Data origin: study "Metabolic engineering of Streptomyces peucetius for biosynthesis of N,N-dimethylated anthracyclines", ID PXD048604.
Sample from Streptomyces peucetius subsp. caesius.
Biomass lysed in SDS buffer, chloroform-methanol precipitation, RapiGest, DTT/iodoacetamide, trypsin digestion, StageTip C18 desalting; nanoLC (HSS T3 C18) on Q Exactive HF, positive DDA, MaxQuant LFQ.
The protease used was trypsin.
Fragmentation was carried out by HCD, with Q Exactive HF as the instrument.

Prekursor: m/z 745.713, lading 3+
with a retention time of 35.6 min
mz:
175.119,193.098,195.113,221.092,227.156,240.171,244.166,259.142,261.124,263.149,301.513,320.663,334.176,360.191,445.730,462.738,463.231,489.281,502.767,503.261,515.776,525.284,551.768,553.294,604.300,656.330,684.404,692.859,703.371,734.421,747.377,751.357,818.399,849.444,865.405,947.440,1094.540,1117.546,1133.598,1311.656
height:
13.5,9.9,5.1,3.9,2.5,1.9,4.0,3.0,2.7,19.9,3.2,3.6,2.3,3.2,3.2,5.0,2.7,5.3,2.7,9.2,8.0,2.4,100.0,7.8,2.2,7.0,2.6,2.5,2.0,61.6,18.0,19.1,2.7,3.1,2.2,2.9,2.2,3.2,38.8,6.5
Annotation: 175.12 y1; 193.10 a2; 221.09 b2; 259.14 y2-NH3; 261.12 internal PY; 334.18 b3; 360.19 internal PYV; 445.73 b7²⁺; 551.77 b9²⁺; 734.42 y6; 751.36 b13²⁺; 849.44 y7; 1133.60 y10
Best hit: GYIEDRRPN[+0.9840]ANVDPYVVTR (high, 90%)
Elemental formula: C97H151N29O32; Matched intensity: 66%; Bonds covered: 7 of 18; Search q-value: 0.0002; Neutral mass: 2234.117 Da